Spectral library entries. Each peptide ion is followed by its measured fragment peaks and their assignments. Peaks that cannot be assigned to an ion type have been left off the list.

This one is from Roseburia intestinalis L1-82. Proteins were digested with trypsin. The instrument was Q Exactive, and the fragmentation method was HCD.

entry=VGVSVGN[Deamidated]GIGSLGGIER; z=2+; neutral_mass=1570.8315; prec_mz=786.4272
mz:129.10 | h:28 | annotation:a2; mz:157.10 | h:17 | annotation:b2;
mz:159.11 | h:18 | annotation:internal VS-CO; mz:169.10 | h:7 | annotation:internal VS-H2O;
mz:173.13 | h:7 | annotation:internal SL-CO; mz:175.12 | h:23 | annotation:y1;
mz:183.11 | h:5 | annotation:internal SL-H2O; mz:187.11 | h:20 | annotation:internal VS;
mz:201.12 | h:9 | annotation:internal SL; mz:226.12 | h:12 | annotation:internal GVS-H2O;
mz:228.13 | h:8 | annotation:internal GIG; mz:244.13 | h:19 | annotation:internal GVS;
mz:256.17 | h:15 | annotation:b3; mz:304.16 | h:7 | annotation:y2;
mz:315.20 | h:6 | annotation:a4; mz:325.19 | h:59 | annotation:b4-H2O;
mz:343.16 | h:5 | annotation:internal GN[Deamidated]GI; mz:343.20 | h:21 | annotation:b4;
mz:359.16 | h:5 | annotation:internal SVGN[Deamidated]; mz:424.26 | h:9 | annotation:b5-H2O;
mz:474.27 | h:7 | annotation:y4; mz:531.29 | h:19 | annotation:y5;
mz:644.38 | h:8 | annotation:y6; mz:731.40 | h:14 | annotation:y7;
mz:788.43 | h:71 | annotation:y8; mz:901.51 | h:11 | annotation:y9;
mz:958.53 | h:54 | annotation:y10; mz:1073.56 | h:17 | annotation:y11;
mz:1112.57 | h:5 | annotation:y12-H2O; mz:1130.58 | h:100 | annotation:y12;
mz:1229.65 | h:23 | annotation:y13; mz:1316.68 | h:24 | annotation:y14
$$$$
Confidence: 99%